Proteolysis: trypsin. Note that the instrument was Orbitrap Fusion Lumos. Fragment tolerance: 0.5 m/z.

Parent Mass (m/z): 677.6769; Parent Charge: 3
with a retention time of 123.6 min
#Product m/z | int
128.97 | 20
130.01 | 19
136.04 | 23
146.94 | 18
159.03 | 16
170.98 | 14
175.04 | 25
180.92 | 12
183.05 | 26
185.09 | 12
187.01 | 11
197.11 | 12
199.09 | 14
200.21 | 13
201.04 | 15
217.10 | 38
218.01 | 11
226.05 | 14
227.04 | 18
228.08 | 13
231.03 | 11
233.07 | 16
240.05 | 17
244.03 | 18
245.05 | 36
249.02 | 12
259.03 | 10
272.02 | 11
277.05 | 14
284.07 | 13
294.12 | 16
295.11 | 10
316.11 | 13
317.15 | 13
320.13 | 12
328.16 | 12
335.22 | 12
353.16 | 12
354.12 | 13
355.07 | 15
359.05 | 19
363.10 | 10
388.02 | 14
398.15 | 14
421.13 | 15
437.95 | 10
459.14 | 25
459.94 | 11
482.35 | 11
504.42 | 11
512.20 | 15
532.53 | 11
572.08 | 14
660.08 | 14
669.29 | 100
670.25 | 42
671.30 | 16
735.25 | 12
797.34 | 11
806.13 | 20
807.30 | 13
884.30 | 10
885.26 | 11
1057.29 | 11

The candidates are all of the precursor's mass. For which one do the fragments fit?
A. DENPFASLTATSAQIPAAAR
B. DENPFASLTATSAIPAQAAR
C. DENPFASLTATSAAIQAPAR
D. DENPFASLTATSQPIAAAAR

D, namely DENPFASLTATSQPIAAAAR. Matched b and y ions by option: 8 for A, 8 for B, 7 for C and 12 for D.

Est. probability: 0.99
Ions assigned: {"y(3)++": 159.03, "y(1)+": 175.04, "a(2)+": 217.10, "b(2)+": 245.05, "y(3)+": 317.15, "y(7)++": 335.22, "b(3)+": 359.05, "y(4)+": 388.02, "y(5)+": 459.14, "y(5)+ 13C": 459.94, "y(7)+": 669.29, "y(7)+ 13C": 670.25, "y(8)+": 797.34, "y(9)+ or b(18)-H2O++": 884.30}